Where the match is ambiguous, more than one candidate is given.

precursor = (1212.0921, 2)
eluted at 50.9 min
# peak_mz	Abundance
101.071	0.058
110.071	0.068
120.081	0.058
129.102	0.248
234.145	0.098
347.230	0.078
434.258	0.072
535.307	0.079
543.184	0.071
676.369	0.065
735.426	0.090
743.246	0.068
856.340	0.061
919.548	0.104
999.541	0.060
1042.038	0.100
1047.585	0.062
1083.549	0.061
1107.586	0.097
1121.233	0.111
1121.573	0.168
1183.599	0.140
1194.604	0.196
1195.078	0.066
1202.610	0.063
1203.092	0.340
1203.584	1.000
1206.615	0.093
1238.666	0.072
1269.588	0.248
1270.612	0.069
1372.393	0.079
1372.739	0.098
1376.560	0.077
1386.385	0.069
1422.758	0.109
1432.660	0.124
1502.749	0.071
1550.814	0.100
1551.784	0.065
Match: QGNMEEALQDMEKALSLTSISK
Probability correct: 90%
PTMs: none | Chemical formula: C100H171N27O38S2 | Theoretical neutral mass: 2422.1720 Da | Bond coverage: 9 of 21 | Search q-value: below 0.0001 | Taxon: Akkermansia muciniphila | Precursor neutral mass: 2422.170 Da | Order not shown by the fragments: Q1-L8, D10-E12, A14-L15, S16-L17, S21-K22
Peak identities:
| m/z | ion |
|---|---|
| 234.145 | y2+ +SK |
| 347.230 | y3+ +I |
| 434.258 | y4+ +S |
| 535.307 | y5+ +T |
| 735.426 | y7+ +SL |
| 919.548 | y9+ +AL |
| 1422.758 | y13+ |
| 1550.814 | y14+ +Q |
| 1376.560 | b12+ |
| 129.102 | y1-H2O+ |
| 543.184 | b5-NH3+ |
| 101.071 | a1+ |
| 1203.092 | precursor-H2O++ |
| 1203.584 | precursor-NH3++ |

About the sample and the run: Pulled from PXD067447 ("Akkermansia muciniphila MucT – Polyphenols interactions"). Species: Akkermansia muciniphila ATCC BAA-835. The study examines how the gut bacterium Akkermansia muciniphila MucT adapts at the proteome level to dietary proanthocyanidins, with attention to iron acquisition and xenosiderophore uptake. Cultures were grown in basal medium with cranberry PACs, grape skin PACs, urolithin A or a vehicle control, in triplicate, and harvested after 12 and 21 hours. Sample details: strain: MucT (ATCC BAA-835); material: cells; medium: basal medium; treatment: vehicle control; time: 12 h. Proteins were digested with trypsin. MS/MS on Orbitrap Exploris 480, fragmentation by HCD.